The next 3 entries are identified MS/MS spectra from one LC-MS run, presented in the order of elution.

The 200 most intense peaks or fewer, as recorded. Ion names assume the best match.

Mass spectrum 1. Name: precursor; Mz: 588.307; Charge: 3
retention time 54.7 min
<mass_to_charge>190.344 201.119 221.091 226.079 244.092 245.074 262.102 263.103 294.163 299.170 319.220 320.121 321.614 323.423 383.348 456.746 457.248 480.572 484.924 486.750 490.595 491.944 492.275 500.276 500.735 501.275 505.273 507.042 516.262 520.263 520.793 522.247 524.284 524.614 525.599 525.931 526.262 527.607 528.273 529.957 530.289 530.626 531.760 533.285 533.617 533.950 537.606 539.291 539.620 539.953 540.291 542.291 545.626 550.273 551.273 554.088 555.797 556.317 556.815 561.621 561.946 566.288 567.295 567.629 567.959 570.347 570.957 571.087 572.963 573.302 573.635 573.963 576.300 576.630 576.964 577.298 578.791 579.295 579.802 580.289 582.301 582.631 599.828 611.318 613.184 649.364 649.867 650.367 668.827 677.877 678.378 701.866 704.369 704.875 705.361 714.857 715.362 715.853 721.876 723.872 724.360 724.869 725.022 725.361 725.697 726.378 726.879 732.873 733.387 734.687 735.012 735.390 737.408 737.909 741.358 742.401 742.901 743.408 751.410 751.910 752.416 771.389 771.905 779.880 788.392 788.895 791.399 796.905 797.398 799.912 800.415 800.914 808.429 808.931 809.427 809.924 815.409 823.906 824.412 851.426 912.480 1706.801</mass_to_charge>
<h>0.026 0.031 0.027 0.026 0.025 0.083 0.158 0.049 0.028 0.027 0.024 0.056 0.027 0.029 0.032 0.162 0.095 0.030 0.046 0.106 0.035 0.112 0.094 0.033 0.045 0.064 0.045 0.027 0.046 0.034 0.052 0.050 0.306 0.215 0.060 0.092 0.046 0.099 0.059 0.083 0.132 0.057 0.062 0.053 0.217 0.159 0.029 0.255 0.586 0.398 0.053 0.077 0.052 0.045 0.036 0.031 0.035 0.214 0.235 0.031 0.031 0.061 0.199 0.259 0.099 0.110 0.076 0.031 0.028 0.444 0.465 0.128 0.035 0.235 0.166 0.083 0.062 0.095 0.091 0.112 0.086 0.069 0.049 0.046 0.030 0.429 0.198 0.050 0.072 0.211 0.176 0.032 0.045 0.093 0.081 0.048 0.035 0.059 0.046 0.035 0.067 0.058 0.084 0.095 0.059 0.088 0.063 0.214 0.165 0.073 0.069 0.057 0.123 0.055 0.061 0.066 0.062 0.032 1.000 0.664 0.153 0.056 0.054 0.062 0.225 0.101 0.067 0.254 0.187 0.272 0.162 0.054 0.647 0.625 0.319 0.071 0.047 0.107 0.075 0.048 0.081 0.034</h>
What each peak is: {"244.092": "y2-H2O", "245.074": "y2-NH3", "262.102": "y2", "263.103": "y2 isotope", "299.170": "b3", "456.746": "b8²⁺", "457.248": "b8²⁺ isotope", "520.793": "b9²⁺", "524.284": "b5-H2O", "542.291": "b5", "555.797": "b10-NH3²⁺", "582.301": "precursor-H2O³⁺", "582.631": "precursor-H2O³⁺ isotope", "599.828": "b11²⁺", "611.318": "y11²⁺", "649.364": "b12²⁺", "649.867": "b12²⁺ isotope", "650.367": "b12²⁺ 2nd isotope", "668.827": "y12²⁺", "677.877": "b13²⁺", "678.378": "b13²⁺ isotope", "723.872": "y13-H2O²⁺", "724.360": "y13-NH3²⁺", "732.873": "y13²⁺", "742.401": "b14-H2O²⁺", "742.901": "b14-H2O²⁺ isotope", "743.408": "b14-H2O²⁺ 2nd isotope", "751.410": "b14²⁺", "751.910": "b14²⁺ isotope", "752.416": "b14²⁺ 2nd isotope", "788.392": "y14-NH3²⁺", "788.895": "y14-NH3²⁺ isotope", "796.905": "y14²⁺", "799.912": "b15-NH3²⁺", "800.415": "b15-NH3²⁺ isotope", "800.914": "b15-NH3²⁺ 2nd isotope", "808.429": "b15²⁺", "808.931": "b15²⁺ isotope", "809.427": "b15²⁺ 2nd isotope", "809.924": "b15²⁺ 3rd isotope", "851.426": "y8", "912.480": "b8"}
Top hit: GIQKDRVDKSAVGFNE, 99%
Modifications: none | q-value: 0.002 | Neutral mass: 1761.899 Da | Residues whose order the peaks leave open: G1-I2, R6-D8, S10-A11

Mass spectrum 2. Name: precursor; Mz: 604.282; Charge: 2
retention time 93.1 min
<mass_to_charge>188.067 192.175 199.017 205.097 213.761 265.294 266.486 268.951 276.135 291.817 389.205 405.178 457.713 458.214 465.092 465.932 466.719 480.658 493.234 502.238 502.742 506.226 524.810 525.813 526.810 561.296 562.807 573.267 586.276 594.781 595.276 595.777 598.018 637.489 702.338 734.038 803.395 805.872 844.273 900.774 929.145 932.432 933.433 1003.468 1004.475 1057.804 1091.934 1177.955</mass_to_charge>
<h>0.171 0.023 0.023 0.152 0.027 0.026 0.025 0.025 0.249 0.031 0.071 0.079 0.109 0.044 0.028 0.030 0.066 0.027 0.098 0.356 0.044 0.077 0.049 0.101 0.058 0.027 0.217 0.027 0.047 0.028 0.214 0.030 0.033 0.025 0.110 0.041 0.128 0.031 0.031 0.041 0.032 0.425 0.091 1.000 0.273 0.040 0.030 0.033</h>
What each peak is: {"205.097": "y1", "276.135": "y2", "405.178": "y3", "457.713": "b8-H2O²⁺", "458.214": "b8-H2O²⁺ isotope", "466.719": "b8²⁺", "493.234": "b9-H2O²⁺", "502.238": "b9²⁺", "502.742": "b9²⁺ isotope", "506.226": "y4", "595.276": "precursor-H2O²⁺", "595.777": "precursor-H2O²⁺ isotope", "702.338": "b6", "803.395": "b7", "932.432": "b8", "933.433": "b8 isotope", "1003.468": "b9", "1004.475": "b9 isotope"}
Top hit: RTTDDLTEAW, 90%
Modifications: none | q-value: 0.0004 | Neutral mass: 1206.549 Da | Residues whose order the peaks leave open: R1-L6

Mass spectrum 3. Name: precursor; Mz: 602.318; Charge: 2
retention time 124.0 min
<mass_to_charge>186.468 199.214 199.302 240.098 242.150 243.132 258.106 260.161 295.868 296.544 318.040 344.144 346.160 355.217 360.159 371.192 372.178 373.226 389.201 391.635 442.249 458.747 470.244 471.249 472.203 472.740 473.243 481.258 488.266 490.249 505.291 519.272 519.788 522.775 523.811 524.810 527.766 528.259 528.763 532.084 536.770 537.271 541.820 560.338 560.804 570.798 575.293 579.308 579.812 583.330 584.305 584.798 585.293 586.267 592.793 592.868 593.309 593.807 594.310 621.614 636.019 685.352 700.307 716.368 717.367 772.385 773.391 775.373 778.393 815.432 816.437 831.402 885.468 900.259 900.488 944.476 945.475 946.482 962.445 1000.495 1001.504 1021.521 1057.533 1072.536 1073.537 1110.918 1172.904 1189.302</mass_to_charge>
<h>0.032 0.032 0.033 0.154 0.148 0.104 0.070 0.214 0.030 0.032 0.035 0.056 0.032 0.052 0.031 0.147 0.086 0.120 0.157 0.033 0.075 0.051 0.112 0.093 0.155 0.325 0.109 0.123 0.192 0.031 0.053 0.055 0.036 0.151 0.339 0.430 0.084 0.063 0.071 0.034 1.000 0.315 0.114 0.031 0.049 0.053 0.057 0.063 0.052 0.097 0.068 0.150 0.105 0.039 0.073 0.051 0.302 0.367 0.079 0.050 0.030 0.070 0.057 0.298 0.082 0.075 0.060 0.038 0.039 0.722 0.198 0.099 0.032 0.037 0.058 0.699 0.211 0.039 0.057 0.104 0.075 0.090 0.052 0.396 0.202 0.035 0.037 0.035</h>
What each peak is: {"240.098": "int. EQ-H2O", "242.150": "y2-H2O", "243.132": "y2-NH3", "258.106": "int. EQ", "260.161": "y2", "344.144": "int. DLD", "355.217": "b3-H2O", "360.159": "int. LMD", "371.192": "y3-H2O", "372.178": "y3-NH3", "373.226": "b3", "389.201": "y3", "470.244": "b4-H2O", "472.203": "int. DVEQ", "472.740": "b8²⁺", "473.243": "int. LMDL", "488.266": "y4", "527.766": "b9-H2O²⁺", "528.259": "b9-NH3²⁺", "528.763": "b9-NH3²⁺ isotope", "536.770": "b9²⁺", "537.271": "b9²⁺ isotope", "583.330": "b5-H2O", "584.305": "b5-NH3", "586.267": "y5-NH3", "593.309": "precursor-H2O²⁺", "593.807": "precursor-NH3²⁺", "594.310": "precursor-NH3²⁺ isotope", "716.368": "b6", "717.367": "b6 isotope", "815.432": "b7", "816.437": "b7 isotope", "831.402": "y7", "944.476": "b8", "945.475": "b8 isotope", "946.482": "b8 2nd isotope", "962.445": "y8", "1057.533": "y9-H2O", "1072.536": "b9", "1073.537": "b9 isotope"}
Top hit: KLMDLDVEQL, 99%
Modifications: none | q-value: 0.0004 | Neutral mass: 1202.621 Da | Residues whose order the peaks leave open: K1-L2, D4-D6

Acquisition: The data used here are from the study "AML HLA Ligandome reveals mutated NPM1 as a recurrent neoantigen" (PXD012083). The sample was prepared from Homo sapiens. Sample details: material: peripheral blood mononuclear cells; clinical group: acute myeloid leukemia; extract: HLA-bound peptides (immunoprecipitation). No protease step here; the peptides were measured undigested. Fragmentation mode: CID.